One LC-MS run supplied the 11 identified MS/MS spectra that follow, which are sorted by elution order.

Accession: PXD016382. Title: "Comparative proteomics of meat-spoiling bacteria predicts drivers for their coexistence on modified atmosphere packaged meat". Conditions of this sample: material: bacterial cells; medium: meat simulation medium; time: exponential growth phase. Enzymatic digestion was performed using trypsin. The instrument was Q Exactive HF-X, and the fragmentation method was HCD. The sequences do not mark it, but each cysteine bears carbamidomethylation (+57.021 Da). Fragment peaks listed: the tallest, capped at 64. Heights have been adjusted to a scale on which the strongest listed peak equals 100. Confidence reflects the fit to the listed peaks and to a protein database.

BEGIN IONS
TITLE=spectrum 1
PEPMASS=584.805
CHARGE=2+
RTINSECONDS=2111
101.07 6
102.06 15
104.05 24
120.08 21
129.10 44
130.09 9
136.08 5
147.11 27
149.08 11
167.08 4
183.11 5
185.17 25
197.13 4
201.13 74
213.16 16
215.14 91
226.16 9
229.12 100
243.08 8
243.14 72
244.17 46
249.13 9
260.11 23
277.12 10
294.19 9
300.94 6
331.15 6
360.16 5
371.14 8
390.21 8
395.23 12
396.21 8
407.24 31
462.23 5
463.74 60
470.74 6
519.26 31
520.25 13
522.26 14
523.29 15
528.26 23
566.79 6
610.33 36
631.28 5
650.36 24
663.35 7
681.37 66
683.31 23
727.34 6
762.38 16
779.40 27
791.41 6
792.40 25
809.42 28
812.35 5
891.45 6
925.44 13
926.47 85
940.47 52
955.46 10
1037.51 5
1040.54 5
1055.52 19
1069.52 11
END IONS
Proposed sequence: LEFEKDYPK
How sure: confident, 99%
Competing matches: -
PTMs: none; Bonds covered: 8 of 8; Measured neutral mass: 1167.595 Da
Fragment matches:
  215.14 a2
  926.47 y7
  243.14 b2
  463.74 y7^2
  244.17 y2
  129.10 y1-H2O
  519.26 y8-H2O^2
  407.24 y3
  779.40 y6
  147.11 y1
  650.36 y5
  528.26 y8^2
  120.08 imm(F)
  1055.52 y8
  762.38 b6
  102.06 imm(E)
  522.26 y4
  520.25 internal FEKD
  925.44 b7
  277.12 internal EF
  249.13 internal EF-CO
  226.16 y2-H2O
  130.09 y1-NH3
  390.21 b3
  136.08 imm(Y)
  1037.51 y8-H2O

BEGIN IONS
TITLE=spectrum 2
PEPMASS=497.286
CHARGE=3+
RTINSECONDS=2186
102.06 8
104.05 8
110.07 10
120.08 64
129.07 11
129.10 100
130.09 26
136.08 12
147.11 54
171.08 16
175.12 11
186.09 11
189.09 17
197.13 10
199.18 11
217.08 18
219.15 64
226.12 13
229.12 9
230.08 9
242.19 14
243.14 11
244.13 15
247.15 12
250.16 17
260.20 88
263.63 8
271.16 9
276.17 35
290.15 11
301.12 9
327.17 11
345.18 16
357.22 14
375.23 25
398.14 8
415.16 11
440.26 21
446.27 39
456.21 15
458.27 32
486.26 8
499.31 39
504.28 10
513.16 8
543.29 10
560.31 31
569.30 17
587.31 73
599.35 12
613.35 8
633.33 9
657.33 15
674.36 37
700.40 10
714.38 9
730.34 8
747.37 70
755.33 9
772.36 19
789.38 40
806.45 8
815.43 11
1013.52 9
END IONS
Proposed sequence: ILIHSQGGANPLNR
How sure: probable, 85%
Competing matches: -
PTMs: none; Bonds covered: 5 of 13; Measured neutral mass: 1488.836 Da
Fragment matches:
  499.31 y4
  250.16 y4^2
  199.18 a2
  175.12 y1
  110.07 imm(H)
  1013.52 y10
  271.16 y2-H2O
  806.45 b8
  613.35 y5
Likely interfering peptide: TDKIEIDNNADLK, 3+, precursor 496.93. Ions: y1 147.11, b2 217.08, y2 260.20, b3 345.18, y3 375.23, y4 446.27, b4 458.27, y5 560.31, b5 587.31, y6 674.36, b6 700.40, y7 789.38, b7 815.43

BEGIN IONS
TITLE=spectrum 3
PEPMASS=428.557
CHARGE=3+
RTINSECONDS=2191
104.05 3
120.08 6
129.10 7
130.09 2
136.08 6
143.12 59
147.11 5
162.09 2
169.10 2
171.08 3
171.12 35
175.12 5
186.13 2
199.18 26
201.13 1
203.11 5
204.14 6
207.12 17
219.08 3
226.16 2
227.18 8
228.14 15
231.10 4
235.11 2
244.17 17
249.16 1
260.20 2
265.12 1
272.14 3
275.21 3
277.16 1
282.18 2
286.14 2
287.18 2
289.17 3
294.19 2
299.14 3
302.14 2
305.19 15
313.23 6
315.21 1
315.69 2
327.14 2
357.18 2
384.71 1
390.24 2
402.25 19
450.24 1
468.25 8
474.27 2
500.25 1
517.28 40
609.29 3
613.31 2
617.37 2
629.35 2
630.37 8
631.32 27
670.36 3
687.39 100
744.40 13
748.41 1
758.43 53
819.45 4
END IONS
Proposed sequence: SFTEAMNIDKK
How sure: probable, 90%
Competing matches: -
PTMs: none; Bonds covered: 7 of 10; Measured neutral mass: 1282.649 Da
Fragment matches:
  207.12 a2
  129.10 y1-H2O
  120.08 imm(F)
  147.11 y1
  819.45 y7
  275.21 y2
  104.05 imm(M)
  130.09 y1-NH3
  617.37 y5
  235.11 b2
  390.24 y3
  748.41 y6
Likely interfering peptide: ILYYTGK, 2+, precursor 429.25. Ions: y2 204.14, b2 227.18, y3 305.19, y4 468.25, y5 631.32, y6 744.40

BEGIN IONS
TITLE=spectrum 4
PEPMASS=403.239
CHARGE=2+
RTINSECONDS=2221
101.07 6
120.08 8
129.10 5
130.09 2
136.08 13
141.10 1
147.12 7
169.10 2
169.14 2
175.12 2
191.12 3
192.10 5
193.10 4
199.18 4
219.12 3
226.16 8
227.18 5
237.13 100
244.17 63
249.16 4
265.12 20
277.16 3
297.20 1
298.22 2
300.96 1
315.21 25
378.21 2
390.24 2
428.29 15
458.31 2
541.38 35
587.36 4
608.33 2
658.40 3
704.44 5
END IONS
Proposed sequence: FAEAIVR
How sure: probable, 90%
Competing matches: -
PTMs: none; Bonds covered: 4 of 6; Measured neutral mass: 804.463 Da
Fragment matches:
  120.08 imm(F)
  587.36 y5
  191.12 a2
  219.12 b2
  658.40 y6
  458.31 y4
  175.12 y1
Likely interfering peptide: TYIIAPK, 2+, precursor 403.25. Ions: y1 147.12, y2 244.17, b2 265.12, y3 315.21, b3 378.21, y4 428.29, y5 541.38, y6 704.44

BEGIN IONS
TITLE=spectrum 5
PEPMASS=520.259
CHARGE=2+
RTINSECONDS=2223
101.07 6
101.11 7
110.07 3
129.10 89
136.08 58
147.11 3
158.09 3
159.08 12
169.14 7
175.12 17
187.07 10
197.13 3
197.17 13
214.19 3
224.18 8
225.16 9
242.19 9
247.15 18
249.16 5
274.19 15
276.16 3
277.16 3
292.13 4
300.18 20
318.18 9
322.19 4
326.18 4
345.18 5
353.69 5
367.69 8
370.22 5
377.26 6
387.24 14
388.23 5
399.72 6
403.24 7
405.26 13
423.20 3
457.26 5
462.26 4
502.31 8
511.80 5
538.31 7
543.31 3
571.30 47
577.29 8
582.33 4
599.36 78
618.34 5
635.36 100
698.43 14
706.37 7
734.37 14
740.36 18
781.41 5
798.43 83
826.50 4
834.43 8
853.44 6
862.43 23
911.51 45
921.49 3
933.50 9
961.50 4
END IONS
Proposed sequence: DALYDSVEK
How sure: probable, 90%
Competing matches: -
PTMs: none; Bonds covered: 6 of 8; Measured neutral mass: 1038.503 Da
Fragment matches:
  129.10 y1-H2O
  136.08 imm(Y)
  740.36 y6
  159.08 a2
  187.07 b2
  577.29 y5
  101.11 imm(K)
  853.44 y7
  462.26 y4
  147.11 y1
  276.16 y2
Likely interfering peptide: RVGGSNYQVPVEVR, 3+, precursor 520.62. Ions: y1 175.12, y2 274.19, b4 370.22, y3 403.24, b5 457.26, y4 502.31, b6 571.30, y5 599.36, y6 698.43, b7 734.37, b8 862.43, b9 961.50

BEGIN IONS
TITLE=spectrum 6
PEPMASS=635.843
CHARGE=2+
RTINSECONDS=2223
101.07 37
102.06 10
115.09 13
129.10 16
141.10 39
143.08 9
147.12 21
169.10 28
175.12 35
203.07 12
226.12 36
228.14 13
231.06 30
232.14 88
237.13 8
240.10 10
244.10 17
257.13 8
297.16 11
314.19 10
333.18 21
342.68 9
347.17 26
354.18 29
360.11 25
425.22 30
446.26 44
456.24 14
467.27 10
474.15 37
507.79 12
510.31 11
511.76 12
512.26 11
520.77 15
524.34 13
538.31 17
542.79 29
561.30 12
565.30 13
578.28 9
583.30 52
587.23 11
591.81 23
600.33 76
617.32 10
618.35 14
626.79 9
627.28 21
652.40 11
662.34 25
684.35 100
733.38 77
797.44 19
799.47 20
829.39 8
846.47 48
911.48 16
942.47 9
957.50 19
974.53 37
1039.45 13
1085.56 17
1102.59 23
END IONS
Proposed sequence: APQQIATDLGEK
How sure: confident, 99%
Competing matches: -
PTMs: none; Bonds covered: 9 of 11; Measured neutral mass: 1269.671 Da
Fragment matches:
  733.38 y7
  600.33 y11^2
  846.47 y8
  141.10 a2
  974.53 y9
  101.07 imm(Q)
  425.22 b4
  354.18 internal PQQ
  542.79 y10-H2O^2
  169.10 b2
  662.34 y6
  1102.59 y10
  591.81 y11-NH3^2
  147.12 y1
  333.18 y3
  957.50 y9-NH3
  1085.56 y10-NH3
  538.31 b5
  129.10 y1-H2O
  561.30 y5
  297.16 b3
  510.31 a5
  102.06 imm(E)
  467.27 internal PQQI

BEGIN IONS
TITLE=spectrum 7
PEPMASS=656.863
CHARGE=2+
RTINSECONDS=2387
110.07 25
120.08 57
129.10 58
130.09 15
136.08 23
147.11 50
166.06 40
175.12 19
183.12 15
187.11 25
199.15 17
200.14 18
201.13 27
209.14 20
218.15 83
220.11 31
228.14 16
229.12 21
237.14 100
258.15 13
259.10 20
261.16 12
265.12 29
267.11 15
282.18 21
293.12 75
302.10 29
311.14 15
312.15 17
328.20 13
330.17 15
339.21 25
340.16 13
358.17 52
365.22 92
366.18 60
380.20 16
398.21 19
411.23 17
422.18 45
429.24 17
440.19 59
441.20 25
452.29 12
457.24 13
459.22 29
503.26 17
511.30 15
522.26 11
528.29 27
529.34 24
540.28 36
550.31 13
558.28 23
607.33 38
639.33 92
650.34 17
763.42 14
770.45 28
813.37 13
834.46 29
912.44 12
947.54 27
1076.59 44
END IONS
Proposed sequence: VHEIALFNQNK
How sure: confident, 99%
Competing matches: -
PTMs: none; Bonds covered: 9 of 10; Measured neutral mass: 1311.711 Da
Fragment matches:
  237.14 b2
  366.18 b3
  129.10 y1-H2O
  120.08 imm(F)
  147.11 y1
  1076.59 y9
  607.33 y10^2
  834.46 y7
  947.54 y8
  110.07 imm(H)
  209.14 a2
  650.34 y5
  503.26 y4
  380.20 internal HEI
  130.09 y1-NH3
  763.42 y6
  550.31 b5
  261.16 y2

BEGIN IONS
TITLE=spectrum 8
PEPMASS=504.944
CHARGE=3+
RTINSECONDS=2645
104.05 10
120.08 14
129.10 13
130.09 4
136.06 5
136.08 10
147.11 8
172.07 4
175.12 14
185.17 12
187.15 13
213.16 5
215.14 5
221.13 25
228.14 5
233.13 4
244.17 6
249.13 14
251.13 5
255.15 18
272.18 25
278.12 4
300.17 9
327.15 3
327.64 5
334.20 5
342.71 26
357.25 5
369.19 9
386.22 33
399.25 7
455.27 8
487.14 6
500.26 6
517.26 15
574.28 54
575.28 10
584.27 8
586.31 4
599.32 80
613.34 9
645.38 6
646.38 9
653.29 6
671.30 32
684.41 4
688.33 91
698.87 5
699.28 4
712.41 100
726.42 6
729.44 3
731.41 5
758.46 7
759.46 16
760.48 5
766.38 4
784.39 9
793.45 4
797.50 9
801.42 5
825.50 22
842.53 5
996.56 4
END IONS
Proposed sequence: VLRDDLLNGMNPR
How sure: confident, 99%
Competing matches: -
PTMs: none; Bonds covered: 9 of 12; Measured neutral mass: 1511.810 Da
Fragment matches:
  712.41 b6
  688.33 y6
  599.32 b5
  574.28 y5
  386.22 y3
  671.30 y6-NH3
  272.18 y2
  825.50 b7
  255.15 y2-NH3
  517.26 y4
  175.12 y1
  185.17 a2
  104.05 imm(M)
  784.39 y7-NH3
  369.19 y3-NH3
  797.50 a7
  300.17 b5^2
  500.26 internal LRDD
  801.42 y7
  698.87 y12-NH3^2
  213.16 b2
  228.14 internal LN
  996.56 b9
  172.07 internal NG
  684.41 a6

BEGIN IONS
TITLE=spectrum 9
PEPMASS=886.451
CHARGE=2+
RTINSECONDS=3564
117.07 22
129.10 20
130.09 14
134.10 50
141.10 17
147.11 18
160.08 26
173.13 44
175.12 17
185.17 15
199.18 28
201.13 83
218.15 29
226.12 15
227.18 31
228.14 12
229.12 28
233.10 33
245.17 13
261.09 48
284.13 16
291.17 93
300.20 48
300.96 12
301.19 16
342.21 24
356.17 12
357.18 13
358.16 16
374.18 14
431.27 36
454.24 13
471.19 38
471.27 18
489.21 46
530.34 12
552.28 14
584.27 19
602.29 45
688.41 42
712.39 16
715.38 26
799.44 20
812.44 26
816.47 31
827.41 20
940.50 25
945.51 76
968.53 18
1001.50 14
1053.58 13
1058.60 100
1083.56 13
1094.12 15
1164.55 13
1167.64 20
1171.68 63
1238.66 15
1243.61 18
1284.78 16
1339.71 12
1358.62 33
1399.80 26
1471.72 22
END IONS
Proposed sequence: ATEMTANLIDQYFVR
How sure: probable, 90%
Competing matches: -
PTMs: none; Bonds covered: 8 of 14; Measured neutral mass: 1770.887 Da
Fragment matches:
  940.50 y7
  827.41 y6
  1167.64 y9
  175.12 y1
  712.39 y5
  284.13 b3-H2O
  1238.66 y10
  1053.58 y8
  1339.71 y11
Likely interfering peptide: EMIDLLLEQGTVNVAK, 2+, precursor 886.99. Ions: y1 147.11, y2 218.15, b2 261.09, b3 374.18, y4 431.27, b4 489.21, y5 530.34, b5 602.29, y7 688.41, b6 715.38, y8 816.47, y9 945.51, y10 1058.60, y11 1171.68

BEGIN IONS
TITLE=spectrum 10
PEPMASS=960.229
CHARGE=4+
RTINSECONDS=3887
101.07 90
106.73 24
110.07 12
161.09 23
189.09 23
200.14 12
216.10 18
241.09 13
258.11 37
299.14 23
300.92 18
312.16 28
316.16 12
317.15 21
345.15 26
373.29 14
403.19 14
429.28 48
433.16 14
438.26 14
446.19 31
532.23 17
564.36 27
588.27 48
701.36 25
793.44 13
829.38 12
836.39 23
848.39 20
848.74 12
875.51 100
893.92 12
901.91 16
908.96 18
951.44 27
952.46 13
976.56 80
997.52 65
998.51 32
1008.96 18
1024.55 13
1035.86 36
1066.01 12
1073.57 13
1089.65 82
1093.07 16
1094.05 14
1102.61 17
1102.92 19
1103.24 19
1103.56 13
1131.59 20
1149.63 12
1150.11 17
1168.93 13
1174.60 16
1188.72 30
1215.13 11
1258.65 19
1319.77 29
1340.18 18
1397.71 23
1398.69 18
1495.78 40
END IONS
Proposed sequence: TSQESSLDPVDYSMLHYGLEHEMVITPVDYLLR
How sure: probable, 90%
Competing matches: -
PTMs: none; Bonds covered: 20 of 32; Measured neutral mass: 3836.887 Da
Fragment matches:
  875.51 y7
  101.07 imm(Q)
  1089.65 y9
  976.56 y8
  997.52 y25^3
  1495.78 y25^2
  1035.86 y26^3
  446.19 b4
  1188.72 y10
  1319.77 y11
  312.16 internal DPV
  564.36 y4
  345.15 internal SQE
  189.09 b2
  299.14 b3-H2O
  1397.71 y23^2
  161.09 a2
  317.15 b3
  1131.59 y29^3
  1258.65 y21^2
  1340.18 y22^2
  1093.07 y18^2
  1174.60 y30^3
  438.26 y7^2
  403.19 internal SSLD
  1073.57 y27^3
  793.44 y13^2
  1024.55 y17^2
  110.07 imm(H)
  1149.63 y19^2
  1215.13 y20^2

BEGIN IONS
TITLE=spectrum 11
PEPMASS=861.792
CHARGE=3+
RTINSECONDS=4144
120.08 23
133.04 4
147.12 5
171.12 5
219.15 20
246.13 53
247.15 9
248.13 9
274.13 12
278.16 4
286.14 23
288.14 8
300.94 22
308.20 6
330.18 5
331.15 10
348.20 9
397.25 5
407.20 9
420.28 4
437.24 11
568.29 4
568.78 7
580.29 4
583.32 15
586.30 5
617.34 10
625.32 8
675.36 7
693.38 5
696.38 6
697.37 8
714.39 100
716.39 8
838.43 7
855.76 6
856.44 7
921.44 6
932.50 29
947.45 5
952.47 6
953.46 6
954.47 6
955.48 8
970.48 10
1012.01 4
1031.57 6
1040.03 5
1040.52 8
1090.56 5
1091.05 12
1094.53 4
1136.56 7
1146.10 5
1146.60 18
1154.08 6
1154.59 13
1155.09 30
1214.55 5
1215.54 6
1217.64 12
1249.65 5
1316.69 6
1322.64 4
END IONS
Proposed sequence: FVTMTLYNPSIVADVAFPPIEMK
How sure: confident, 99%
Competing matches: -
PTMs: none; Bonds covered: 16 of 22; Measured neutral mass: 2582.354 Da
Fragment matches:
  714.39 y6
  932.50 y8
  120.08 imm(F)
  286.14 internal VAD
  219.15 a2
  1146.60 y10
  583.32 internal PSIVAD
  1217.64 y11
  437.24 internal PPIE
  970.48 b8
  617.34 y5
  348.20 b3
  247.15 b2
  407.20 y3
  697.37 y6-NH3
  675.36 b6-H2O
  856.44 b7
  838.43 b7-H2O
  1136.56 b10-H2O
  1031.57 y9
  308.20 internal PPI
  1316.69 y12
  696.38 y6-H2O
  952.47 b8-H2O
  954.47 b8-NH3+i
  953.46 b8-NH3
  147.12 y1
  693.38 b6
  330.18 b3-H2O
  1249.65 b11-H2O
  397.25 internal PSIV
  171.12 internal VA
  580.29 b5
  278.16 y2
  568.29 internal PPIEM